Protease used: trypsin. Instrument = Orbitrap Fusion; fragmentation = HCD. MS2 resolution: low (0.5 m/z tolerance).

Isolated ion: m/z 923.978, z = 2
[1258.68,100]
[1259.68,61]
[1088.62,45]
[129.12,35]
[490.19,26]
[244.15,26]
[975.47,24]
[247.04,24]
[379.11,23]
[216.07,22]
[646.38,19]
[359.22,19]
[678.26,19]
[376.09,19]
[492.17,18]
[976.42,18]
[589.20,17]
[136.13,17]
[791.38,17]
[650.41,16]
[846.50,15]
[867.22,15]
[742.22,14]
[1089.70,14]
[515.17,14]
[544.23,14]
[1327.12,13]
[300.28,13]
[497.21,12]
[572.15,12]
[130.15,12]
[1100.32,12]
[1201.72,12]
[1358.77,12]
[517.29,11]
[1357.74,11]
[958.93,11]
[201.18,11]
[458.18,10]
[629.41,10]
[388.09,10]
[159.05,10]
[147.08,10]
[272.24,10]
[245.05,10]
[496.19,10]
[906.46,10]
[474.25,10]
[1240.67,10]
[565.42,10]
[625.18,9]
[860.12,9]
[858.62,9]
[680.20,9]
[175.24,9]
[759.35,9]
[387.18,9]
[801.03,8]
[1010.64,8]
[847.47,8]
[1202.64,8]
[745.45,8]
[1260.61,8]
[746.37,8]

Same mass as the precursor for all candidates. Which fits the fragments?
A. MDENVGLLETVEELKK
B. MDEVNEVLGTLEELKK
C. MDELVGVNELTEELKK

Candidate A: MDENVGLLETVEELKK. Matched b and y ions stand at 19 for A, 16 for B and 15 for C.

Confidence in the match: very high
Fragment ions: 129.12 (y1-H2O), 147.08 (y1), 247.04 (b2), 376.09 (b3), 490.19 (b4), 517.29 (y4), 572.15 (b5-NH3), 589.20 (b5), 646.38 (y5), 742.22 (b7-NH3), 745.45 (y6), 759.35 (b7), 801.03 (y14++), 846.50 (y7), 847.47 (y7 isotope), 858.62 (y15++), 975.47 (y8), 976.42 (y8 isotope), 1088.62 (y9), 1089.70 (y9 isotope), 1201.72 (y10), 1202.64 (y10 isotope), 1240.67 (y11-H2O), 1258.68 (y11), 1259.68 (y11 isotope), 1357.74 (y12), 1358.77 (y12 isotope)